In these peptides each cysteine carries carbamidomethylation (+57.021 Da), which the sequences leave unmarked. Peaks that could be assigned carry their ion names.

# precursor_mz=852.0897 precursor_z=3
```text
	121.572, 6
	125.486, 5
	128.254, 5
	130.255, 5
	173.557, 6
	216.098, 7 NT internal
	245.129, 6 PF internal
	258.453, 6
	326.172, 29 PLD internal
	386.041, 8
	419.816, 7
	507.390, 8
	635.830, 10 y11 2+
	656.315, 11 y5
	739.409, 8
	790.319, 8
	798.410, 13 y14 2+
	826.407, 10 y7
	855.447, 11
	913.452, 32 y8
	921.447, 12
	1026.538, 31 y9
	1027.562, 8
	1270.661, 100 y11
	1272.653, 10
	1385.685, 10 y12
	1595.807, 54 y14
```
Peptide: ASSAGAGNTELPLDPFLSGLSEHQR
Certainty: probable, 90%
Alternative assignments: none
Modified residues: none; Formula: C109H172N32O39; Precursor error: +0.5 ppm; Matched intensity: 73%; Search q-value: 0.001; From protein: Transcriptional coactivator YAP1-like isoform X1 (LOC113502200, A0A7E5WH23); Organism: Trichoplusia ni; Precursor neutral mass: 2553.247 Da; Stretches of unproven order: A1-L11, P12-L13, P15-F16, G19-L20, S21-R25

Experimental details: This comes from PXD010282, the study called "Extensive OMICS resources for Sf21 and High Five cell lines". The study's record names Spodoptera frugiperda and Trichoplusia ni. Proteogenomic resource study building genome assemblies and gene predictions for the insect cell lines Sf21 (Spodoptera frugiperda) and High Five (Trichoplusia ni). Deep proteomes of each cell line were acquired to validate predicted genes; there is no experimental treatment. The peptides result from digestion with trypsin. These are deconvoluted peaks, so an ion of higher charge, the precursor included, can appear at its 1+ m/z.